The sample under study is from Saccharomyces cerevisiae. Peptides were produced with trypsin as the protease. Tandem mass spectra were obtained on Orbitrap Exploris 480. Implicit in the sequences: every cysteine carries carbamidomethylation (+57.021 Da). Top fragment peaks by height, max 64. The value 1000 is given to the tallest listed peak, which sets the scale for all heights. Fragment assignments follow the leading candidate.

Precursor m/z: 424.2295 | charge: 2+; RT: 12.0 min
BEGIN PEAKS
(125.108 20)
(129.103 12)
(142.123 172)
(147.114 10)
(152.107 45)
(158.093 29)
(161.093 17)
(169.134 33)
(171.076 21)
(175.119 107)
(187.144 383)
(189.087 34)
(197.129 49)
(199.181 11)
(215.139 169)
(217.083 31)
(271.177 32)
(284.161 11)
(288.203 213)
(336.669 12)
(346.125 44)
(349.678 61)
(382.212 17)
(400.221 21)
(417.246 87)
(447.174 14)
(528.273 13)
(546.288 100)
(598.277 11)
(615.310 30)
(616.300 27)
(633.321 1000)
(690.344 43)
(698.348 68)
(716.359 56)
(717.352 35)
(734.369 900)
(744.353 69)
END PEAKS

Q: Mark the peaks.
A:
* 175.119 = y1+
* 288.203 = y2+
* 417.246 = y3+
* 546.288 = y4+
* 633.321 = y5+
* 734.369 = y6+
* 215.139 = b2+
* 158.093 = y1-NH3+
* 271.177 = y2-NH3+
* 400.221 = y3-NH3+
* 528.273 = y4-H2O+
* 615.310 = y5-H2O+
* 616.300 = y5-NH3+
* 716.359 = y6-H2O+
* 197.129 = b2-H2O+
* 284.161 = b3-H2O+
* 187.144 = a2+
* 161.093 = TS-CO internal
* 171.076 = TS-H2O internal
* 189.087 = TS internal
* 217.083 = SE internal
* 346.125 = SEE internal
* 447.174 = TSEE internal

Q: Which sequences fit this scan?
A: ITSEELR, probability 99%

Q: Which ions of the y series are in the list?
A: y1, y2, y3, y4, y5 and y6.

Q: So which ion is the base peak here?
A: The m/z 633.321 peak is y5+, meaning the last 5 residues (SEELR), charge 1+.